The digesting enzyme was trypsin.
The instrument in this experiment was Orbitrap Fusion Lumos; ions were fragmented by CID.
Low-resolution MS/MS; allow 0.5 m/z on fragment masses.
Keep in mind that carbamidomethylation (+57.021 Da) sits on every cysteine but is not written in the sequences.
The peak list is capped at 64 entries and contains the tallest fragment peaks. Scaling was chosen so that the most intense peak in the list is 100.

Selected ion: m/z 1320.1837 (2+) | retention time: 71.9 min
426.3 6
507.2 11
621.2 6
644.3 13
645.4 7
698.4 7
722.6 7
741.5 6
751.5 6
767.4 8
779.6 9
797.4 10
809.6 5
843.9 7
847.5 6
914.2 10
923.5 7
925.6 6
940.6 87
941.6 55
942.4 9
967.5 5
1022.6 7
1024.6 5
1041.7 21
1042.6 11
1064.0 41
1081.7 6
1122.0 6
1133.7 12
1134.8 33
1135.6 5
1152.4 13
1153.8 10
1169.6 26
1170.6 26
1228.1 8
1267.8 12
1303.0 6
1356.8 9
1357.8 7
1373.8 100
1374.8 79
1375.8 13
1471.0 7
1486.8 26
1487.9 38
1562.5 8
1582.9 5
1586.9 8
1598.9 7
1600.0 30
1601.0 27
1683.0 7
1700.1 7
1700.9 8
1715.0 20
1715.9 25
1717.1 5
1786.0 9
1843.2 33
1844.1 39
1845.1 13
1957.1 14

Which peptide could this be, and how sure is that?
GELVDGLLGADLIGFQTPGAAHNFAR
Posterior probability: 99%

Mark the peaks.
y4 507.2; y5 644.3; y5 13C 645.4; y6-17 698.4; b8-18 779.6; b8 797.4; y9-17 923.5; b10 925.6; y9 940.6; y9 13C 941.6; b11-18 1022.6; y10-17 1024.6; y10 1041.7; y10 13C 1042.6; y21(2+) 1064.0; b12 1153.8; y11 1169.6; y13-17 1356.8; y13-17 13C 1357.8; y13 1373.8; y13 13C 1374.8; b15 1471.0; y14 1486.8; y15-17 1582.9; b16 1598.9; y15 1600.0; y15 13C 1601.0; b17-17 1683.0; b17 1700.1; b17 13C 1700.9; y16 1715.0; y16 13C 1715.9; y17 1786.0; y18 1843.2; y18 13C 1844.1

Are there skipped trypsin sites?
None.